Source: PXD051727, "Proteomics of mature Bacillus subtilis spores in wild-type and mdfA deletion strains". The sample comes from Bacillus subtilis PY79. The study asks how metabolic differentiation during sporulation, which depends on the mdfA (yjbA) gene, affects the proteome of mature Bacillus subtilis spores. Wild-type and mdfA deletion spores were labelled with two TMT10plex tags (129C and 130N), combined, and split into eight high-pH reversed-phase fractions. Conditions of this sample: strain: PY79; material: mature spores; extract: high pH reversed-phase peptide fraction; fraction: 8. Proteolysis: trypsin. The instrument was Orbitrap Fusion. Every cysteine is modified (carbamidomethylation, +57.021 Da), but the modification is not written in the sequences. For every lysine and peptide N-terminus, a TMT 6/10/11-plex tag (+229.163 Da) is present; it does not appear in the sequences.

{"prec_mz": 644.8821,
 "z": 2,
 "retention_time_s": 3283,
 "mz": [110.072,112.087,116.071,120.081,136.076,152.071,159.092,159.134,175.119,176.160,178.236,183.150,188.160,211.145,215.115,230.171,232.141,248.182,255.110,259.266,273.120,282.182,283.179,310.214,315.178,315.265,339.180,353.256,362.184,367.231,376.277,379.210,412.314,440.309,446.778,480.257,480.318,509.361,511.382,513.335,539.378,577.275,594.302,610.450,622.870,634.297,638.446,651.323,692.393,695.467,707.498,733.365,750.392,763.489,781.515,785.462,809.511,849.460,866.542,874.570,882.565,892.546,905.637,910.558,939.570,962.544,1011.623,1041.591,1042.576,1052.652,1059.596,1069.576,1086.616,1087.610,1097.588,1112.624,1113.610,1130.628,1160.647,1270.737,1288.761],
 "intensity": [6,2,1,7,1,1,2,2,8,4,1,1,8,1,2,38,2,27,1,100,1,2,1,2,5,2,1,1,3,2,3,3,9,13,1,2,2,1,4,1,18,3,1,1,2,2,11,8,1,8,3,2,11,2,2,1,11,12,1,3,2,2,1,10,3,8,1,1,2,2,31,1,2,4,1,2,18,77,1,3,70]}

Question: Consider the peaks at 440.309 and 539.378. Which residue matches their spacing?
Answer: The peaks are 99.069 apart, matching valine (V) with residue mass 99.068.

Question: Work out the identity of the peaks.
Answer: y1 +R (175.119), y2 +G (232.141), y3 +F (379.210), y4 +T (480.257), y5 +N (594.302), y6 +G (651.323), y7 +V (750.392), y8 +V (849.460), y9 +I (962.544), b2 +PI (440.309), b3 +V (539.378), b4 +V (638.446), b5 +G (695.467), b6 +N (809.511), b7 +T (910.558), y2-NH3 (215.115), y3-NH3 (362.184), y5-NH3 (577.275), y6-NH3 (634.297), y7-NH3 (733.365), b7-H2O (892.546), a2 (412.314), a3 (511.382), a4 (610.450), a6 (781.515), a7 (882.565), prec (1288.761), internal-GNT-H2O (255.110), internal-GNT (273.120), imm R-NH3 (112.087), imm F (120.081), intact tag (230.171)

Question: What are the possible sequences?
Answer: PIVVGNTFGR (0.99)

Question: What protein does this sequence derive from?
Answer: Translation initiation factor IF-2 (infB, P17889), residues 424 to 433.

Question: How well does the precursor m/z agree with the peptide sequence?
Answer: The calculated m/z is 644.8824, so the error is -0.4 ppm.

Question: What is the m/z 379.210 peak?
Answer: What appears at m/z 379.210 is y3, namely the last 3 residues (FGR), charge 1+.